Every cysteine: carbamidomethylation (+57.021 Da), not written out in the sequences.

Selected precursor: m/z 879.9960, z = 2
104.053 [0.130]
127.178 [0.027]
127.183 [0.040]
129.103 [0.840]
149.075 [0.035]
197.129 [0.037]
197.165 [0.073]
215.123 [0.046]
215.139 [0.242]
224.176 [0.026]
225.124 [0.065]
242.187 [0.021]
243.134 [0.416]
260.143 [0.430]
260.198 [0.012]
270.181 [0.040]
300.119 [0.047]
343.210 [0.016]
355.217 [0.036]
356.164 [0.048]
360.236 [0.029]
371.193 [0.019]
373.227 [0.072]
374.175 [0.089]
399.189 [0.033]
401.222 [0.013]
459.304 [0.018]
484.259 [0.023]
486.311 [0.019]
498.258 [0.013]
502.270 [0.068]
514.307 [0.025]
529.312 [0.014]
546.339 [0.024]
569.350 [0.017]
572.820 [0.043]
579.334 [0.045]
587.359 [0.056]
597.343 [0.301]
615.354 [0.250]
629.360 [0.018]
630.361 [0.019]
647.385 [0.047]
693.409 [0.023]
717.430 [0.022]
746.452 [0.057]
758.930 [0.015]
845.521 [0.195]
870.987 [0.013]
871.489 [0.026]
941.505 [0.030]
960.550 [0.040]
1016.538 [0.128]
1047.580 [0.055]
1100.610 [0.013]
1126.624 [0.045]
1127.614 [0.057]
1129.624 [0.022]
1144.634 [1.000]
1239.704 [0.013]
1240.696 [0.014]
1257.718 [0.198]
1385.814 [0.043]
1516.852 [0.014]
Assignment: ELMKLPSDVVTSVRGK
ID confidence: 99%
Elemental formula: C76H135N21O24S | Calculated monoisotopic mass: 1757.9710 Da | Precursor error: +3.7 ppm | Protein: Ornithine aminotransferase, mitochondrial (Oat, P29758) | Location: 359-374 | Protein's organism: Mus musculus | Precursor neutral mass: 1757.977 Da
Fragment assignments:
104.053 [0.130] [Imm-M]
127.178 [0.027] [unassigned]
127.183 [0.040] [unassigned]
129.103 [0.840] [y1-H2O]
149.075 [0.035] [unassigned]
197.129 [0.037] [unassigned]
197.165 [0.073] [unassigned]
215.123 [0.046] [unassigned]
215.139 [0.242] [a2]
224.176 [0.026] [unassigned]
225.124 [0.065] [b2-H2O]
242.187 [0.021] [internal-KL]
243.134 [0.416] [b2]
260.143 [0.430] [internal-MK]
260.198 [0.012] [unassigned]
270.181 [0.040] [unassigned]
300.119 [0.047] [internal-PSD]
343.210 [0.016] [y3-NH3]
355.217 [0.036] [unassigned]
356.164 [0.048] [b3-H2O]
360.236 [0.029] [y3]
371.193 [0.019] [unassigned]
373.227 [0.072] [internal-LMK]
374.175 [0.089] [b3]
399.189 [0.033] [internal-PSDV]
401.222 [0.013] [unassigned]
459.304 [0.018] [y4]
484.259 [0.023] [b4-H2O]
486.311 [0.019] [internal-LMKL]
498.258 [0.013] [internal-PSDVV]
502.270 [0.068] [b4]
514.307 [0.025] [unassigned]
529.312 [0.014] [y5-NH3]
546.339 [0.024] [y5]
569.350 [0.017] [unassigned]
572.820 [0.043] [y11^2+]
579.334 [0.045] [unassigned]
587.359 [0.056] [a5]
597.343 [0.301] [b5-H2O]
615.354 [0.250] [b5]
629.360 [0.018] [y12^2+]
630.361 [0.019] [y6-NH3]
647.385 [0.047] [y6]
693.409 [0.023] [y13^2+]
717.430 [0.022] [unassigned]
746.452 [0.057] [y7]
758.930 [0.015] [y14^2+]
845.521 [0.195] [y8]
870.987 [0.013] [prec-H2O^2+]
871.489 [0.026] [prec-H2O^2+ M+1]
941.505 [0.030] [unassigned]
960.550 [0.040] [y9]
1016.538 [0.128] [unassigned]
1047.580 [0.055] [y10]
1100.610 [0.013] [unassigned]
1126.624 [0.045] [y11-H2O]
1127.614 [0.057] [y11-NH3]
1129.624 [0.022] [unassigned]
1144.634 [1.000] [y11]
1239.704 [0.013] [y12-H2O]
1240.696 [0.014] [y12-NH3]
1257.718 [0.198] [y12]
1385.814 [0.043] [y13]
1516.852 [0.014] [y14]

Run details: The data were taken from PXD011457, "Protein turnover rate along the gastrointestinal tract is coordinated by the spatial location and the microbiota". This one is from Mus musculus. Sample details: fraction: SAX fraction pH 11. Protein digestion was performed with trypsin. Fragment ions were generated by HCD.